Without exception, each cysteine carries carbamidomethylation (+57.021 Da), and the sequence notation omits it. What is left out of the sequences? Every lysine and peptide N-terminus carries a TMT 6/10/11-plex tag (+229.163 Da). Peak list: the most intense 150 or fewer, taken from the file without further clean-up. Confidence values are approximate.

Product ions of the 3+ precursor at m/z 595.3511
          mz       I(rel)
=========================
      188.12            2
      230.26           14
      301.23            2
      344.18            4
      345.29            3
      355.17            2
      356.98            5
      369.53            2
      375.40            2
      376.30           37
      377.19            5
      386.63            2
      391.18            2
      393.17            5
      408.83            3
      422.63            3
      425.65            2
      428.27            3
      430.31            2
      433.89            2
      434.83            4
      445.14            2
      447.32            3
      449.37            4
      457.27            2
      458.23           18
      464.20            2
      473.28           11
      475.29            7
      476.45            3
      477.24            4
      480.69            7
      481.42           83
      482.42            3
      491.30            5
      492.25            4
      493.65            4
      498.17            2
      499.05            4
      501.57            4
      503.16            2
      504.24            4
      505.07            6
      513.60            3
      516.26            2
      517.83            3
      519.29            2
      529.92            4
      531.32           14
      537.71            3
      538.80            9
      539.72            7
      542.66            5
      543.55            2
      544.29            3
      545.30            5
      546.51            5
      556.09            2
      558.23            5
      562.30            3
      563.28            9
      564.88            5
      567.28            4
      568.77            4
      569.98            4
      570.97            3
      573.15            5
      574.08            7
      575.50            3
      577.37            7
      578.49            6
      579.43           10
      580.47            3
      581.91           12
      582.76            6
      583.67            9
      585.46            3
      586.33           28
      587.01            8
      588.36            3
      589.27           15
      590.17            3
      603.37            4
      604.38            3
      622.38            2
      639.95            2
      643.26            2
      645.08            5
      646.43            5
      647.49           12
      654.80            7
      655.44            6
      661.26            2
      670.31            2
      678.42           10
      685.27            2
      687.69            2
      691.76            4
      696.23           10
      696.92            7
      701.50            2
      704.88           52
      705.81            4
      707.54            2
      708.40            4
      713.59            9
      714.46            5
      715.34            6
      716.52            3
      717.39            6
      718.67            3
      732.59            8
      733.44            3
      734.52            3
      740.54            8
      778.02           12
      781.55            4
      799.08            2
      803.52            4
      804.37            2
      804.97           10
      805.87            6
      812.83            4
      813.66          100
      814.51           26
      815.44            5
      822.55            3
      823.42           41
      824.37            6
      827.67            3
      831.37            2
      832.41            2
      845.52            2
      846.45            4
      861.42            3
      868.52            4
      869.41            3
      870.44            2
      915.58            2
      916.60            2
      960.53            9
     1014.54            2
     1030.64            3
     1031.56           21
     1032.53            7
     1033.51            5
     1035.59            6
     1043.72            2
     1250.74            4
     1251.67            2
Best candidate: YVSEDLKDK
How sure: 0.99
Elemental formula: C72[13C]12H137N14[15N]3O24 | Precursor error: -1.2 ppm | Bond coverage: 6 of 8 | Termini: one end was not made by the enzyme | Order not fixed by the main ion series: V2-S3, L6-K7
Peaks accounted for:
m/z 481.42: y4²⁺
m/z 704.88: b8²⁺
m/z 823.42: b5
m/z 376.30: y1
m/z 473.28: y2-H2O
m/z 579.43: b3
m/z 538.80: y5²⁺
m/z 824.37: b5 iso1
m/z 491.30: y2
m/z 393.17: b1
m/z 377.19: y1 iso1
m/z 708.40: b4
m/z 580.47: b3 iso1

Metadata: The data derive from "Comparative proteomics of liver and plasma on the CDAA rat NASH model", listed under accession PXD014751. Material from Rattus norvegicus was analysed. Recorded for this sample: strain: Han Wistar (RjHan:WI); time: 12 weeks on diet; diet: CDAA and CSAA animals mixed in one TMT plex. Digestion protease: trypsin. Spectra were acquired by CID fragmentation; the instrument was Orbitrap Fusion Lumos. Fragments were measured at unit resolution, so match them within 0.5 m/z.